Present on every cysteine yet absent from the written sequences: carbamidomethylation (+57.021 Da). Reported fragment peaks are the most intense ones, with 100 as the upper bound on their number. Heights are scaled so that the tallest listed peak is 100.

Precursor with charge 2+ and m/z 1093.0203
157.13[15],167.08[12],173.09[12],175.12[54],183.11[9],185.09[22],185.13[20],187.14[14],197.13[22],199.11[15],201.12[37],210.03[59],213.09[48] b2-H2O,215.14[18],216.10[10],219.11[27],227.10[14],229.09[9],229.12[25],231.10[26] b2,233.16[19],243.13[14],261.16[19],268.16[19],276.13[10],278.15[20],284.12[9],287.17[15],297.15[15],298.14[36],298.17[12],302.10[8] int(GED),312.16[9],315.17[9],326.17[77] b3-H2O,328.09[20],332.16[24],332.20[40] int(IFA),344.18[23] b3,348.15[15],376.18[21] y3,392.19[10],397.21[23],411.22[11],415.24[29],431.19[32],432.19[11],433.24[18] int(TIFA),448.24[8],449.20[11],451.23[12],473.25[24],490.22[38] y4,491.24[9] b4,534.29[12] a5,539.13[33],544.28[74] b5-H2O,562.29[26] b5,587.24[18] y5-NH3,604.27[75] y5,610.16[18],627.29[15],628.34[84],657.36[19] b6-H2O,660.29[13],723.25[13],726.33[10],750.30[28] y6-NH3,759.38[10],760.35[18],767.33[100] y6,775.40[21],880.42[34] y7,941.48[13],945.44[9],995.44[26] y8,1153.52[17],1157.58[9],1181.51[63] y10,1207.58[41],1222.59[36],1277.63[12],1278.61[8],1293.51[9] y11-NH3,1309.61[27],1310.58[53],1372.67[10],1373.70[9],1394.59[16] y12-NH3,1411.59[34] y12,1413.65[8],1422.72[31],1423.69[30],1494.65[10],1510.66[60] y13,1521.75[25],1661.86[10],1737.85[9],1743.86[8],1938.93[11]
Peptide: ETIFAIVTEGEDIYNNNDK, very high, 99%
Elemental formula: C95H145N23O36; Precursor mass error: +1.7 ppm; Matched intensity: 38%; Cleavages seen: 13 of 18; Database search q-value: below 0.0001

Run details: Sample origin: Schistosoma mansoni. The sample was digested using trypsin.